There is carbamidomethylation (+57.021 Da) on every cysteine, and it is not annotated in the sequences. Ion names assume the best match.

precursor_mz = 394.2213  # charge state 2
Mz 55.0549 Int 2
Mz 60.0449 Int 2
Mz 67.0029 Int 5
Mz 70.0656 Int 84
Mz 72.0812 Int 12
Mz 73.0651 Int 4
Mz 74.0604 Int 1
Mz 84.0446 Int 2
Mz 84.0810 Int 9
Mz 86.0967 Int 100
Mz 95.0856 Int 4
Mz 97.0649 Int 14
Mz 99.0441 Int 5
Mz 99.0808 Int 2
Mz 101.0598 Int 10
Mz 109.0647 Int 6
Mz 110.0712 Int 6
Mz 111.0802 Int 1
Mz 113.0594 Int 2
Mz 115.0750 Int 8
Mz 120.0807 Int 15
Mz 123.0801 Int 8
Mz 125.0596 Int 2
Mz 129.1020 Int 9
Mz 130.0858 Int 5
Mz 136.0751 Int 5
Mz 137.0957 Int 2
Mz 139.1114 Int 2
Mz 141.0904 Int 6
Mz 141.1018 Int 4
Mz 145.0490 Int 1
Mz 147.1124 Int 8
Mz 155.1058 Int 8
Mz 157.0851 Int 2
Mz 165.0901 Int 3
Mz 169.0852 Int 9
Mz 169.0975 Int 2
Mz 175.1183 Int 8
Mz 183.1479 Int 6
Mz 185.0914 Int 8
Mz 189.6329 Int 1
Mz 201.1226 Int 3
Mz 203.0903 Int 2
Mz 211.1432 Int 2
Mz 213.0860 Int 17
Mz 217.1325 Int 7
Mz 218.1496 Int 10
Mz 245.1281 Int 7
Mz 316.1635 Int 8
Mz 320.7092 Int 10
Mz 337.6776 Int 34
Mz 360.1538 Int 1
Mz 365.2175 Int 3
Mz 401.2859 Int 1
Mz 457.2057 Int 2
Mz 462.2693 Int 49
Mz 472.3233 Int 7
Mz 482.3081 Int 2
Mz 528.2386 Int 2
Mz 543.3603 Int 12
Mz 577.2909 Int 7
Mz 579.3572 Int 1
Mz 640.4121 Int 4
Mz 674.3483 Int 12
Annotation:
y1 +K 147.11
y2 +A 218.15
y3 +F 365.22
y4 +P 462.27
y5 +D 577.29
y6 +P 674.35
y6^2+ 337.68
b2 +LP 211.14
y1-18 129.10
y1-17 130.09
y2-17 201.12
a2 183.15
PD-28 internal 185.09
PD internal 213.09
PF-28 internal 217.13
PF internal 245.13
PFA internal 316.16
DPF internal 360.15
PDPF internal 457.21
P immonium 70.07
K-17 immonium 84.08
L/I immonium 86.10
F immonium 120.08
Best hit: LPDPFAK
Probability: 0.99
Formula: C38H58N8O10
Calculated monoisotopic mass: 786.4276 Da
Bonds covered: 6 of 6
Residues whose order the peaks leave open: none

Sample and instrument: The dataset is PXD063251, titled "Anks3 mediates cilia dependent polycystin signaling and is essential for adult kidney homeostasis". The specimen is from Mus musculus. The digest was prepared with trypsin. Data acquired on Q Exactive Plus.